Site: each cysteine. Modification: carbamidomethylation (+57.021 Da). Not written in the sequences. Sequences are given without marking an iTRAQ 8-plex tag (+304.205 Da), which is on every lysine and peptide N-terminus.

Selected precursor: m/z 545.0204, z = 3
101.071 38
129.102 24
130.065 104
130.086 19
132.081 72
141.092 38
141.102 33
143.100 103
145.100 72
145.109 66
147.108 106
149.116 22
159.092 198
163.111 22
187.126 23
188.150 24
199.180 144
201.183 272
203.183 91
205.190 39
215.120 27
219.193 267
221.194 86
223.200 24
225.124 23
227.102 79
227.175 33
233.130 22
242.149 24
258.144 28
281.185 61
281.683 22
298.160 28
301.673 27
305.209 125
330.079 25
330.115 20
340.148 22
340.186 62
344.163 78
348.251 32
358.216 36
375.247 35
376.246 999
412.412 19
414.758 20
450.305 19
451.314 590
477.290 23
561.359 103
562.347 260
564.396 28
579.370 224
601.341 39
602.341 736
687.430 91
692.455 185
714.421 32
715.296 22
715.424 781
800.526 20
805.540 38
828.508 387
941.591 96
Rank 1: APELILLQK - almost certain, 99%
PTMs: only the fixed ones
Formula: C62[13C]14H133N17[15N]2O19
Theoretical neutral mass: 1632.0436 Da
Error: -2.6 ppm
Cleavages seen: 7 of 8
Precursor neutral mass: 1632.039 Da
Annotation: imm(Q) (101.071), int(LI-CO) (199.180), int(PE) (227.102), int(LI) (227.175), int(LQ) (242.149), cleaved tag (305.209), int(PEL) (340.186), a1 (348.251), b1 (376.246), y1 (451.314), y2-H2O (561.359), y2-NH3 (562.347), y2 (579.370), b3 (602.341), a4 (687.430), y3 (692.455), b4 (715.424), y4 (805.540), b5 (828.508), b6 (941.591)

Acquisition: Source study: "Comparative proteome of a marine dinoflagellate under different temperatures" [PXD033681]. Organism(s): Prorocentrum donghaiense. The sample: material: cells; medium: K medium in filtered seawater (30 psu); itraq mix: 19, 22, 25 and 28 °C, two biological replicates each. Protein digestion was performed with trypsin. Acquisition details: instrument Q Exactive, fragmentation HCD.